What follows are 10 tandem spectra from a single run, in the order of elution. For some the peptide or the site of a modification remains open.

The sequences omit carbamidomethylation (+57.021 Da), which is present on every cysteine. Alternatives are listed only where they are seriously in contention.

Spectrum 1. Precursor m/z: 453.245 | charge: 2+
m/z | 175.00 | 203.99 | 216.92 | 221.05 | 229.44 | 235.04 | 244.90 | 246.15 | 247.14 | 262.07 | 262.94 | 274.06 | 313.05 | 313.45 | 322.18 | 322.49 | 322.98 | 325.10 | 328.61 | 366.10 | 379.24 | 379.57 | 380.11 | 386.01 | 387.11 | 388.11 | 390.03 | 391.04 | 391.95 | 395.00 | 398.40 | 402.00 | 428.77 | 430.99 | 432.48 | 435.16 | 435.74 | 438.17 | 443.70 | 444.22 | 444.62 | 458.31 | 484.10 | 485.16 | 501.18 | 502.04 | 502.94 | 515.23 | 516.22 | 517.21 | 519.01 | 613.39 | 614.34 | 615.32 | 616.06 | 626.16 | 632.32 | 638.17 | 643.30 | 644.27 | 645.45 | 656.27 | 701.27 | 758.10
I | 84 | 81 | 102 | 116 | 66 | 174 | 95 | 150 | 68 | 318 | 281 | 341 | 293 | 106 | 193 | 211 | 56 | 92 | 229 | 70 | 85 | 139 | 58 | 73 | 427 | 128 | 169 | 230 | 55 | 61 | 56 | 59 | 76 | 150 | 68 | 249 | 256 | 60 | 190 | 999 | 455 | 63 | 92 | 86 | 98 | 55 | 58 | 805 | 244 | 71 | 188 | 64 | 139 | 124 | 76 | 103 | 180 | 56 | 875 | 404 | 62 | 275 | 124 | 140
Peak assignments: y_1 = 175.00 | b_2-NH3 = 244.90 | b_2 = 262.07 | y_2 = 274.06 | y_7²⁺ = 379.57 | y_3 = 387.11 | y_3 iso1 = 388.11 | b_3 = 391.04 | b_3 iso1 = 391.95 | parent-H2O²⁺ = 444.22 | y_4 = 458.31 | b_5-H2O = 501.18 | y_5 = 515.23 | y_5 iso1 = 516.22 | b_6 = 632.32 | y_6 = 644.27 | y_6 iso1 = 645.45
Suggested sequence: FNQ(+0.98)GAIVR
Confidence: about even
Also possible: FN(+0.98)QGAIVR (less likely)
The site of the modification is ambiguous.

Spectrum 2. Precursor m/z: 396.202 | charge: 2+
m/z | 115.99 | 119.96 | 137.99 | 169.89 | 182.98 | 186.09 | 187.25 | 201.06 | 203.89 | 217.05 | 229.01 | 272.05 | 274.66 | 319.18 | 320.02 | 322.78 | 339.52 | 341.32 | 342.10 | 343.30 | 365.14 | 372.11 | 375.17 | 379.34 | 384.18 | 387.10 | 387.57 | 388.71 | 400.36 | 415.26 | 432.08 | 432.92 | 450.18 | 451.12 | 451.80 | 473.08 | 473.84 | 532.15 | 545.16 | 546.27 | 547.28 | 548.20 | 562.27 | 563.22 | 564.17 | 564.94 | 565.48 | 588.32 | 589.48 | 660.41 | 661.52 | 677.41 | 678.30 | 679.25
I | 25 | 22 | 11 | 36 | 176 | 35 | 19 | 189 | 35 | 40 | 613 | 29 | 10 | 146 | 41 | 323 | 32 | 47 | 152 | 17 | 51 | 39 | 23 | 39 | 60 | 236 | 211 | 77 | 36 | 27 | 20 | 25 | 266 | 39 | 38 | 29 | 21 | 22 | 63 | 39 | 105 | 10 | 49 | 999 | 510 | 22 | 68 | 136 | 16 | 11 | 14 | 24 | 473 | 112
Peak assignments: y_2-H2O = 186.09 | a_2 = 201.06 | b_2 = 229.01 | y_3 = 319.18 | b_3 = 342.10 | parent-H2O²⁺ = 387.10 | y_4 = 450.18 | y_4 iso1 = 451.12 | y_5 = 563.22 | b_5 = 588.32 | b_5 iso1 = 589.48 | y_6 = 678.30 | y_6 iso1 = 679.25
Suggested sequence: IDLMN(+0.98)GK
Confidence: almost certain
Modifications: deamidation on N5
Chemical formula: C33H58N8O12S
Calculated mass: 790.3895 Da

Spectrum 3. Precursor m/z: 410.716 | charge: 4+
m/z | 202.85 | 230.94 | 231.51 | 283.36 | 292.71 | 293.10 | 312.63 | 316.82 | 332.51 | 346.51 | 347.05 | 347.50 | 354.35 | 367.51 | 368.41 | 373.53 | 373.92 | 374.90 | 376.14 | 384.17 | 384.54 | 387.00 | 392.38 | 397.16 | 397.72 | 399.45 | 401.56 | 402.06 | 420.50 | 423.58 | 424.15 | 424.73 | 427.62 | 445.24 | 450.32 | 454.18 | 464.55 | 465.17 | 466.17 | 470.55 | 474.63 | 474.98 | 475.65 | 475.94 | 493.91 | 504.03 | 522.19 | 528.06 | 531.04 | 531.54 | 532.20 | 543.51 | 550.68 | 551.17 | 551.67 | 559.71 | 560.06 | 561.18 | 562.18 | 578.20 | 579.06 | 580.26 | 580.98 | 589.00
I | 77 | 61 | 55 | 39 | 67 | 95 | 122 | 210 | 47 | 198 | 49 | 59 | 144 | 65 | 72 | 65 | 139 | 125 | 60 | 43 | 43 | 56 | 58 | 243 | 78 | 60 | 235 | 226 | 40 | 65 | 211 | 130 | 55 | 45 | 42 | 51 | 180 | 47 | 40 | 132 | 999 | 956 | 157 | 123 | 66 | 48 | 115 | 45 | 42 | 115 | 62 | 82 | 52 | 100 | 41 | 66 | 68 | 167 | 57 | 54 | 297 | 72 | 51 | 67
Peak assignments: b_2 = 230.94 | y_5²⁺ = 293.10 | b_7²⁺ = 346.51 | b_8²⁺ = 397.16 | y_7²⁺ = 424.15 | b_9²⁺ or y_13³⁺ = 470.55 | y_8²⁺ = 474.63 | b_5 or y_9-H2O²⁺ = 522.19 | y_9²⁺ = 531.54 | b_6-H2O = 561.18 | b_6-H2O iso1 = 562.18 | b_6 = 579.06 | b_6 iso1 = 580.26
Suggested sequence: TESGFGITFN(+0.98)GKRPK
Confidence: highly likely
Modifications: deamidation on N10
Chemical formula: C73H114N20O23
Calculated mass: 1638.8366 Da

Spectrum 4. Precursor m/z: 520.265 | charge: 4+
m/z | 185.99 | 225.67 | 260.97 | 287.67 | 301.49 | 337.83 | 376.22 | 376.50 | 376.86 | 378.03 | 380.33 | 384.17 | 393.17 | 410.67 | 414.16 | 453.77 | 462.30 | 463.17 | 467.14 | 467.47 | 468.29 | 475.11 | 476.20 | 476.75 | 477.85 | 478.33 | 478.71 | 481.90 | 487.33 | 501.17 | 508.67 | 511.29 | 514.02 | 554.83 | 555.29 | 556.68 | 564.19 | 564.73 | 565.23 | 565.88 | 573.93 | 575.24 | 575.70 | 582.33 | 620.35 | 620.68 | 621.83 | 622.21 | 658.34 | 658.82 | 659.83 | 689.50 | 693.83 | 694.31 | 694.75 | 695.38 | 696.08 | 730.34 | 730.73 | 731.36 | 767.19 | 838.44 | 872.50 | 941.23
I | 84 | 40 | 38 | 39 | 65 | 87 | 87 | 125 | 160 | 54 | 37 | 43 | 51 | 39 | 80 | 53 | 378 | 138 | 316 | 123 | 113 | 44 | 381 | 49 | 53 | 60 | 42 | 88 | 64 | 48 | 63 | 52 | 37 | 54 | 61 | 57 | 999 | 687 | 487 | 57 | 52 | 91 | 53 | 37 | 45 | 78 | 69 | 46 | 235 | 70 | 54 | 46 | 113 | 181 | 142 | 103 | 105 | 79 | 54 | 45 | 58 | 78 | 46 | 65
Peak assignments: b_2 = 185.99 | y_10³⁺ = 376.86 | b_9-H2O²⁺ = 467.14 | b_9²⁺ = 476.20 | y_10²⁺ = 564.19 | b_11²⁺ = 582.33 | b_6 = 620.35 | y_12²⁺ = 694.31 | b_13²⁺ = 696.08 | b_8 = 838.44
Suggested sequence: GKDFATAFLPN(+0.98)NNNNKPSK
Confidence: about even
Also possible: GKDFATAFLPNNNNN(+0.98)KPSK (less likely); GKDFATAFLPNNNN(+0.98)NKPSK (less likely); GKDFATAFLPNN(+0.98)NNNKPSK (less likely)
The site of the modification is ambiguous.

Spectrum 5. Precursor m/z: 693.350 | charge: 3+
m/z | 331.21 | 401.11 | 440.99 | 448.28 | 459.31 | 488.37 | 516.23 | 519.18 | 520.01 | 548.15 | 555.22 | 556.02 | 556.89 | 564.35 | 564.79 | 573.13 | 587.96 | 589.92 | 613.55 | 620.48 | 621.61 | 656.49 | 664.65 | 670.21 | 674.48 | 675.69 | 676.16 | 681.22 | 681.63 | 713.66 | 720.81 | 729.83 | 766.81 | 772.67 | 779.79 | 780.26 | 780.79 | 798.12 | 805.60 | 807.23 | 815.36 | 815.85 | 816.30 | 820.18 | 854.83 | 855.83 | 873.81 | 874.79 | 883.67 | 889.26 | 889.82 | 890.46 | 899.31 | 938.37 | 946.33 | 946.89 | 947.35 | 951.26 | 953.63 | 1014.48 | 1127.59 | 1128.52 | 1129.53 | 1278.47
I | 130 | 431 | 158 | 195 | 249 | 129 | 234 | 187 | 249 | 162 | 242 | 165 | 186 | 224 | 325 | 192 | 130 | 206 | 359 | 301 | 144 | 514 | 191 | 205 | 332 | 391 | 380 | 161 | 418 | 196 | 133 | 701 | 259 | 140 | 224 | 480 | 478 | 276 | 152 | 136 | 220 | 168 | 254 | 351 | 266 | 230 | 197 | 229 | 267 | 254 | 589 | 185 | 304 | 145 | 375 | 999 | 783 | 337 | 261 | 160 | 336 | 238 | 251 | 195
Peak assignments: y_3 = 331.21 | b_4 = 448.28 | y_4 = 459.31 | b_5 = 519.18 | y_10²⁺ = 564.35 | b_6 = 620.48 | b_6 iso1 = 621.61 | y_13²⁺ = 729.83 | y_14²⁺ = 780.26 | y_15²⁺ = 816.30 | b_16²⁺ = 874.79 | y_16²⁺ = 889.82 | y_17²⁺ = 946.89 | y_10 = 1127.59 | y_10 iso1 = 1128.52
Suggested sequence: GKDFATAFLPNN(+0.98)NNNKPSK
Confidence: about even
Also possible: GKDFATAFLPNNNN(+0.98)NKPSK (less likely); GKDFATAFLPNNN(+0.98)NNKPSK (less likely); GKDFATAFLPN(+0.98)NNNNKPSK (less likely)
The site of the modification is ambiguous.

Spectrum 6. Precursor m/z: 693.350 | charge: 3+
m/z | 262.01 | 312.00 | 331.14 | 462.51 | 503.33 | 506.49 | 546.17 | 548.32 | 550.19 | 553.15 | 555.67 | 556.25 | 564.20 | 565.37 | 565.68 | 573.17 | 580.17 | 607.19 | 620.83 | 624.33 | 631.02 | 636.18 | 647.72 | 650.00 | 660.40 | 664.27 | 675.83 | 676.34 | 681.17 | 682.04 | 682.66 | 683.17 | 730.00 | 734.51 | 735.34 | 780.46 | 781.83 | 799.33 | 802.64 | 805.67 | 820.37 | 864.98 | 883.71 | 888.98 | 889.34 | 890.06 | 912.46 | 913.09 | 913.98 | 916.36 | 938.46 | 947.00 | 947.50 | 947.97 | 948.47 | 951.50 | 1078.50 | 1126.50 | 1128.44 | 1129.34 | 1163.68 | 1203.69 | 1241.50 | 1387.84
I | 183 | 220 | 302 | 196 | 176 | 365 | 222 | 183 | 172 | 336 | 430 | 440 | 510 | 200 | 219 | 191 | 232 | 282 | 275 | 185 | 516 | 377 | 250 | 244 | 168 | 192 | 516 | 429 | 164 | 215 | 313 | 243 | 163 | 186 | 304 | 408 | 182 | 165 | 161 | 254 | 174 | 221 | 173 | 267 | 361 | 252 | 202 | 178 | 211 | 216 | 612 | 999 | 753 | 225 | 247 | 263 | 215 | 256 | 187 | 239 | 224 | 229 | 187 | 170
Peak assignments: y_3 = 331.14 | y_10²⁺ = 564.20 | y_5 or b_11-H2O²⁺ = 573.17 | y_11²⁺ = 620.83 | y_13²⁺ = 730.00 | y_14²⁺ = 780.46 | b_8-H2O = 820.37 | y_16²⁺ = 889.34 | b_17-H2O²⁺ = 913.98 | y_8 = 916.36 | y_17²⁺ = 947.00 | b_9 = 951.50 | y_12 = 1387.84
Suggested sequence: GKDFATAFLPNNNN(+0.98)NKPSK
Confidence: about even
Also possible: GKDFATAFLPNNN(+0.98)NNKPSK (less likely); GKDFATAFLPNN(+0.98)NNNKPSK (less likely); GKDFATAFLPNNNNN(+0.98)KPSK (less likely)
The site of the modification is ambiguous.

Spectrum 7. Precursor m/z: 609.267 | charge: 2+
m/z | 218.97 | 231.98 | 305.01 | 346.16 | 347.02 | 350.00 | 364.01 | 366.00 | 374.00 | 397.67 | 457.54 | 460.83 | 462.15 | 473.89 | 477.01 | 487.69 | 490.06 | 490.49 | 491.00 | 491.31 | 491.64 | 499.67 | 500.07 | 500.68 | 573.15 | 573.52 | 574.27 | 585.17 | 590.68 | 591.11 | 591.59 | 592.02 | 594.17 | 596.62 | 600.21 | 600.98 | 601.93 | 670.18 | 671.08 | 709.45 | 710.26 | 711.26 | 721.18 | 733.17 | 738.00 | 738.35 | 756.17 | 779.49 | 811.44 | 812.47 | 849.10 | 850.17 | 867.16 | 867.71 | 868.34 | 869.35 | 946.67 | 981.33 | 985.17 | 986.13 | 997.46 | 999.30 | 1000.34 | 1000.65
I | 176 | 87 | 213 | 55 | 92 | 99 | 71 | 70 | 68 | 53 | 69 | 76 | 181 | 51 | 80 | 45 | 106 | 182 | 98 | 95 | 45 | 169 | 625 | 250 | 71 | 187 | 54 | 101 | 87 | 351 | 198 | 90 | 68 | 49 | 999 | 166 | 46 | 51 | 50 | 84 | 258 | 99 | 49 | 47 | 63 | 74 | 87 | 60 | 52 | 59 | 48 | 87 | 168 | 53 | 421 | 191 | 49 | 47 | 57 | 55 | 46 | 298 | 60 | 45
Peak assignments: b_2 = 218.97 | y_2 = 231.98 | y_5²⁺ = 305.01 | y_3 = 347.02 | b_3 = 350.00 | y_4 = 462.15 | b_5-H2O = 490.06 | y_9²⁺ = 500.07 | b_6-H2O = 591.11 | parent-H2O²⁺ = 600.21 | y_6 = 710.26 | y_6 iso1 = 711.26 | b_7-H2O = 738.35 | b_7 = 756.17 | y_8 = 868.34 | y_8 iso1 = 869.35 | y_9-H2O = 981.33 | y_9 = 999.30 | y_9 iso1 = 1000.34
Suggested sequence: AFMGTTFDN(+0.98)GR
Confidence: highly likely
Modifications: deamidation on N9
Chemical formula: C52H76N14O18S
Calculated mass: 1216.5183 Da

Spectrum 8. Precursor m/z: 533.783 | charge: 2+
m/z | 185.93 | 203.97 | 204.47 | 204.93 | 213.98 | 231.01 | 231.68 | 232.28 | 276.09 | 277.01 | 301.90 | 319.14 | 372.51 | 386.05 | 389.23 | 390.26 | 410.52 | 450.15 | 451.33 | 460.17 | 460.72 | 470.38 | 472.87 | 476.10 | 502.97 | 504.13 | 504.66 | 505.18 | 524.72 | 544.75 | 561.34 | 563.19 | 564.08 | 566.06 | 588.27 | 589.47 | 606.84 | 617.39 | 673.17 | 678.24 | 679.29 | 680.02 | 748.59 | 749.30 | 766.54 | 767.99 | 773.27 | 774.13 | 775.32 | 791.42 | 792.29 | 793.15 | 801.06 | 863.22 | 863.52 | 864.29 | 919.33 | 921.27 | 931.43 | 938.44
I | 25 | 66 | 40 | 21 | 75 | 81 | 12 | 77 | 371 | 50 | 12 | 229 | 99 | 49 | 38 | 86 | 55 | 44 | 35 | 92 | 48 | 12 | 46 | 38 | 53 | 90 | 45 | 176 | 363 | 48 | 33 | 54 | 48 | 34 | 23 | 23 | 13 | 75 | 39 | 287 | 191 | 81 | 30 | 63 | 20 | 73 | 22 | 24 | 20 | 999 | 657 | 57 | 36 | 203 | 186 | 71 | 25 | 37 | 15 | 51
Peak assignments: y_2 = 203.97 | b_2 = 276.09 | y_3 = 319.14 | b_3 = 389.23 | y_4 = 450.15 | y_8²⁺ = 460.17 | b_4 = 504.13 | parent-H2O²⁺ = 524.72 | y_5 = 563.19 | b_5 = 617.39 | y_6 = 678.24 | y_7-H2O = 773.27 | y_7 = 791.42 | y_7 iso1 = 792.29 | b_7 = 863.22 | y_8 = 919.33
Suggested sequence: FKIDLMN(+0.98)GK
Confidence: almost certain
Modifications: deamidation on N7
Chemical formula: C48H79N11O14S
Calculated mass: 1065.5529 Da

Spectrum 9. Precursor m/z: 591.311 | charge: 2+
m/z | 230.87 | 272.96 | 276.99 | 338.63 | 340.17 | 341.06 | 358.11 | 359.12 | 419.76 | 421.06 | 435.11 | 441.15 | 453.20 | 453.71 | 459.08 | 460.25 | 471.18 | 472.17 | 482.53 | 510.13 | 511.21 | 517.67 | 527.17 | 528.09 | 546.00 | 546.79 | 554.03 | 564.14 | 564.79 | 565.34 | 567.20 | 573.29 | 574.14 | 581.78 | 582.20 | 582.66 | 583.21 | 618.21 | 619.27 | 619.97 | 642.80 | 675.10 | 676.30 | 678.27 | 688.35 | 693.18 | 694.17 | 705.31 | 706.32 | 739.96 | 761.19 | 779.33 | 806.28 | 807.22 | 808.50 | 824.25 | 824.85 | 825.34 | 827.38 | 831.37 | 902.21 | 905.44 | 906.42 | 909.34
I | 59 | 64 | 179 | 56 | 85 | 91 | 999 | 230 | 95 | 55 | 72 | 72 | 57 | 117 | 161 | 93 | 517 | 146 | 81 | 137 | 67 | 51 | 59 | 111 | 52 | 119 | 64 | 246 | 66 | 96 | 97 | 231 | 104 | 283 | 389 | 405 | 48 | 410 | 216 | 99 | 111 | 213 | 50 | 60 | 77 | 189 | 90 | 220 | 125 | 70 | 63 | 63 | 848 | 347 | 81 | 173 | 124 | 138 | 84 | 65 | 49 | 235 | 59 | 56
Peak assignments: b_2 = 276.99 | y_3-H2O = 340.17 | y_3-NH3 = 341.06 | y_3 = 358.11 | b_4-H2O = 459.08 | y_4 = 471.18 | y_4 iso1 = 472.17 | b_5 = 564.14 | parent-H2O²⁺ = 582.66 | y_5 = 618.21 | y_5 iso1 = 619.27 | y_6-NH3 = 688.35 | b_6-H2O = 693.18 | y_6 = 705.31 | y_6 iso1 = 706.32 | y_7 = 806.28 | y_7 iso1 = 807.22 | b_7 = 824.25 | y_8 = 905.44 | y_8 iso1 = 906.42
Suggested sequence: Q(+0.98)FVTSFLPNK
Confidence: highly likely
Modifications: deamidation on Q1
Chemical formula: C56H84N12O16
Calculated mass: 1180.6128 Da

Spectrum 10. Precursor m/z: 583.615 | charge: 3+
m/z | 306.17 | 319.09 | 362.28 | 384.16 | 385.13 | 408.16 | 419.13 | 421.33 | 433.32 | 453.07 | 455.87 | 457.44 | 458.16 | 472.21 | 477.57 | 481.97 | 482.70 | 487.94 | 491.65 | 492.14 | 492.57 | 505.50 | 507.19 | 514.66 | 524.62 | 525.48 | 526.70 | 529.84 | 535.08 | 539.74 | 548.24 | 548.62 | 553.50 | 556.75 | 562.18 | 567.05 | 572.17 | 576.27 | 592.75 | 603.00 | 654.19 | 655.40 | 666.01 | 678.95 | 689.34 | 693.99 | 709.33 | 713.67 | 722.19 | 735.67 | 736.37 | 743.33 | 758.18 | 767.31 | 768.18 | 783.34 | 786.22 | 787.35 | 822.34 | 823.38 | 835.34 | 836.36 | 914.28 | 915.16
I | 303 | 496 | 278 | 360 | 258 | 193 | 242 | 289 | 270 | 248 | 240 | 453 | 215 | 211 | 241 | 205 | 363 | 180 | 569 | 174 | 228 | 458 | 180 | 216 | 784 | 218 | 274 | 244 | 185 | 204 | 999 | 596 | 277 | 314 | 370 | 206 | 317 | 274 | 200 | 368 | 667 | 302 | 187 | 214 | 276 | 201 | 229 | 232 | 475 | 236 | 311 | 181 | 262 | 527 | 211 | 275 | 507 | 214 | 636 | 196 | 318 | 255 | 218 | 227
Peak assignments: y_3 = 319.09 | y_7²⁺ = 384.16 | y_8²⁺ = 457.44 | b_9²⁺ = 491.65 | y_9²⁺ = 514.66 | b_10²⁺ = 548.24 | y_6 = 654.19 | b_7 = 722.19 | y_7 = 767.31 | y_7 iso1 = 768.18 | b_8 = 835.34 | y_8 = 914.28
Suggested sequence: HPSVPFGLM(+15.99)LN(+0.98)GYGDK
Confidence: highly likely
Modifications: oxidation on M9 and deamidation on N11
Chemical formula: C79H117N19O24S
Calculated mass: 1747.8240 Da

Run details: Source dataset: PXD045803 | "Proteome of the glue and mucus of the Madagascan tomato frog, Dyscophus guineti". In terms of species, the sample is from Dyscophus guineti. The study asks which proteins give the defensive skin glue of the tomato frog Dyscophus guineti its adhesive properties. Glue (dorsal skin adhesive secretion) and mucus (limb skin secretion) from three adult frogs were compared by label-free shotgun proteomics, searched against a dorsal skin transcriptome. Experimental condition: time: adult. Proteolysis: trypsin. Note that the instrument was Q Exactive. The fragment scans are low resolution (about ±0.5 m/z).